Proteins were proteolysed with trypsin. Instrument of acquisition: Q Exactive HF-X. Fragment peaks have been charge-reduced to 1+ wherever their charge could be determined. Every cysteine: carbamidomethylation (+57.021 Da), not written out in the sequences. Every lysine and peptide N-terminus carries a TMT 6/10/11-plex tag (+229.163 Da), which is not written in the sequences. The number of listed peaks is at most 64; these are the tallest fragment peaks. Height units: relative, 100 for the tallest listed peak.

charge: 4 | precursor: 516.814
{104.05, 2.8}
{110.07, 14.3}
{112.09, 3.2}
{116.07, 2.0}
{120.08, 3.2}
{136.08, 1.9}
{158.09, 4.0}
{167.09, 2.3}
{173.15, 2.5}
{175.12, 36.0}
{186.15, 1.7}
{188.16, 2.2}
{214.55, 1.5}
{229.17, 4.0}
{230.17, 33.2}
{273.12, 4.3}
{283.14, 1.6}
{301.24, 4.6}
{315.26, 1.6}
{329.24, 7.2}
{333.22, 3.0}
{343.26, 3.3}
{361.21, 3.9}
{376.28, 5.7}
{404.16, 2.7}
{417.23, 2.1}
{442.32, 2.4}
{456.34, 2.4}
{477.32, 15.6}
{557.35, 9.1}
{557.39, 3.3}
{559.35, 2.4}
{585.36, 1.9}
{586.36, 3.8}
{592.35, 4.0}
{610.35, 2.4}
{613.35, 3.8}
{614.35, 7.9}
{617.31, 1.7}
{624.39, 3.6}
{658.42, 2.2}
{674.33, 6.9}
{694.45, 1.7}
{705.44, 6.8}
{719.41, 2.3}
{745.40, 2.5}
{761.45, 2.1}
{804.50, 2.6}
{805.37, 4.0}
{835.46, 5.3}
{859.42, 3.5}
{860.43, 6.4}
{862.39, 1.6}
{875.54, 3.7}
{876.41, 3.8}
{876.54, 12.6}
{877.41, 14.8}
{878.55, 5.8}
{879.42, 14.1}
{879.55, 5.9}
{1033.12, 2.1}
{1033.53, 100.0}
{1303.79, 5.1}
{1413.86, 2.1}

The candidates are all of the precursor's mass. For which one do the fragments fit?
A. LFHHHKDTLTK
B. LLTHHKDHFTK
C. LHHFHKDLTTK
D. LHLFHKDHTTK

(B)
b and y ions matched to peaks: 3 for A, 9 for B, 3 for C and 3 for D.

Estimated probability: 99%
Explained peaks:
m/z 110.07: imm. H
m/z 120.08: imm. F
m/z 230.17: whole tag
m/z 315.26: a1
m/z 343.26: b1
m/z 376.28: y1
m/z 456.34: b2
m/z 477.32: y2
m/z 557.39: b3
m/z 624.39: y3
m/z 694.45: b4
m/z 761.45: y4
m/z 1303.79: b7